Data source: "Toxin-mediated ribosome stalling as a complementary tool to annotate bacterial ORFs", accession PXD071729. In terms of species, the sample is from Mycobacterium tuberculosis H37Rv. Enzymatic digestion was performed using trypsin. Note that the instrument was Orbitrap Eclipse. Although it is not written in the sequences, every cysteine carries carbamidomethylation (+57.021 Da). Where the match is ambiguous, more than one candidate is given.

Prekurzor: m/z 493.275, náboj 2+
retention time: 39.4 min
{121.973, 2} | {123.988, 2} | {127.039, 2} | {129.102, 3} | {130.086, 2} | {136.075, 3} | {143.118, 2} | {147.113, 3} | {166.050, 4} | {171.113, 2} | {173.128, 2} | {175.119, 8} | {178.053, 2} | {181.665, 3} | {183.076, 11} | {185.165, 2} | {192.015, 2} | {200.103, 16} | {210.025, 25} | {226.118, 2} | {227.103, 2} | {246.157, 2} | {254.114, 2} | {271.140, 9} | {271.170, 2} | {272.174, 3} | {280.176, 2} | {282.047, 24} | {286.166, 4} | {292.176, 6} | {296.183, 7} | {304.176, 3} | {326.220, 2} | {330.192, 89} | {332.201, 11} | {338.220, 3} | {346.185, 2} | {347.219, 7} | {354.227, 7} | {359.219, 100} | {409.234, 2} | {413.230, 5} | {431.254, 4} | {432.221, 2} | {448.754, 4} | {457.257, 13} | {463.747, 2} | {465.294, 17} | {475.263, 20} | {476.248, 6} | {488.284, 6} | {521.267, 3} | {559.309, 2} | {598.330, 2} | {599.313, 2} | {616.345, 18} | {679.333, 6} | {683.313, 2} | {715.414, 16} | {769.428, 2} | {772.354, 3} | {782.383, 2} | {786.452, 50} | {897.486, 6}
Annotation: y(1) +R (175.119), y(4) +EAL (488.284), y(5) +Q (616.345), y(6) +V (715.414), y(7) +A (786.452), b(2) +AQ (200.103), b(3) +A (271.140), y(5)-H2O (598.330), y(5)-NH3 (599.313), y(7)-NH3 (769.428), y(8)-NH3 (897.486), y(8)-H2O 2+ (448.754), b(2)-NH3 (183.076), b(3)-NH3 (254.114)
Sequence: AQAVQEALR, probability 99%
PTMs: none
Molecular formula: C41H72N14O14
Theoretical neutral mass: 984.5352 Da
Intensity explained: 26%
Bonds covered: 5 of 8
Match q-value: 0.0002
Protein: Phenyloxazoline synthase MbtB (mbtB, P9WQ63)
Species: Mycobacterium tuberculosis
Precursor neutral mass: 984.535 Da